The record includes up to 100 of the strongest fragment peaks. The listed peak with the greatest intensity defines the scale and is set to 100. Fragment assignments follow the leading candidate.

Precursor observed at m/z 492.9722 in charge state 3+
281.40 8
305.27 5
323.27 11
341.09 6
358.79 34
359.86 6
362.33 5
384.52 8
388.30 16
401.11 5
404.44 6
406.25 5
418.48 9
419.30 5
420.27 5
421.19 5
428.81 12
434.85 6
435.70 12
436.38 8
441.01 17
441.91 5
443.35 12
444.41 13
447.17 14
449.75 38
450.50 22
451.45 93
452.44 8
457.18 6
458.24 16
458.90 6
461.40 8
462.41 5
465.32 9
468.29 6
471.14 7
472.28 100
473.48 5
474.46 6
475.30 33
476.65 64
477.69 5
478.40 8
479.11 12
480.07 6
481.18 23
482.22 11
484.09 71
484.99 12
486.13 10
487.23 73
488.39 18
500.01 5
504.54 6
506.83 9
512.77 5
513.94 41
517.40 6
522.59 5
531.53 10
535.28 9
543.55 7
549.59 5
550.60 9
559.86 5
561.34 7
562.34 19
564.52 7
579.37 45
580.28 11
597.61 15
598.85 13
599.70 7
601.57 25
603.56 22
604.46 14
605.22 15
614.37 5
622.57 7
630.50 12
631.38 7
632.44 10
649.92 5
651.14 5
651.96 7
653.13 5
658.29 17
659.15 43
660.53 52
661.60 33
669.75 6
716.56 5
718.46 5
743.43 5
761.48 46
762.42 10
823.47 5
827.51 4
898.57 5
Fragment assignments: y1 (451.45) | y2 (579.37) | y3 (716.56) | y3(2+) (358.79) | b1 (418.48) | b2 (531.53) | b3 (632.44) | b4 (761.48) | b5 (898.57) | b5(2+) (449.75) | b6(2+) (513.94) | y2-NH3 (562.34) | b5-H2O(2+) (441.01) | parent-H2O(3+) (487.23) | y1 13C (452.44) | y2 13C (580.28) | b4 13C (762.42)
Call: [+304.2071]-ILTEHQK[+304.2071] [95%]
Modified residues: a TMTpro tag on the N-terminus and a TMTpro tag on K7
Calculated mass: 1475.8957 Da
Cleavages seen: 6 of 6
Observed mass: 1475.895 Da

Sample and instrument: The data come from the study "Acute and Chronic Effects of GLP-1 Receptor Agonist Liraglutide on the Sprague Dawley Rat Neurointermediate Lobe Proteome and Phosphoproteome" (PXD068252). Sampled organism(s): Rattus norvegicus. Digestion of the proteins employed trypsin. Measured on Orbitrap Fusion Lumos (CID). Fragments were measured at unit resolution, so match them within 0.5 m/z.